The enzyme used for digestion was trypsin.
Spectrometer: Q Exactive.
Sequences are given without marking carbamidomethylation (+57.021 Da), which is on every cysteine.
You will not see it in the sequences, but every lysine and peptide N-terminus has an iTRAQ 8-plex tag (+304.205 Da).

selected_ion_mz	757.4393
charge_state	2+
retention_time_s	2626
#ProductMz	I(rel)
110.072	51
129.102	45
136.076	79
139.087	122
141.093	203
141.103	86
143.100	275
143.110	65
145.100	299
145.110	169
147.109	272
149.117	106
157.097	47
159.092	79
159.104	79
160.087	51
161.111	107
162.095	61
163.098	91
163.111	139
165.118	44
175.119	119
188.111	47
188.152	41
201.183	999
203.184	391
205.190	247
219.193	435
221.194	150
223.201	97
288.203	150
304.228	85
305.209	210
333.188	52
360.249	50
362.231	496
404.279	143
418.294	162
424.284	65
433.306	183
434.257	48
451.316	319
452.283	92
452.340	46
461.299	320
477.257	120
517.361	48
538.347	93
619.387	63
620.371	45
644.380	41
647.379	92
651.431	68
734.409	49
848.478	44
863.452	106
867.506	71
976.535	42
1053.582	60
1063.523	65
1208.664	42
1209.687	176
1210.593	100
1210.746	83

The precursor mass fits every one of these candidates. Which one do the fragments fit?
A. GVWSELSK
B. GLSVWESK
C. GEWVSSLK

Option A.

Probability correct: 99%
Peak identities: 451.316 -> y1, 538.347 -> y2, 651.431 -> y3, 867.506 -> y5, 434.257 -> y5++, 1053.582 -> y6, 362.231 -> b1, 461.299 -> b2, 647.379 -> b3, 734.409 -> b4, 863.452 -> b5, 976.535 -> b6, 433.306 -> a2, 619.387 -> a3, 159.092 -> imm(W), 305.209 -> cleaved tag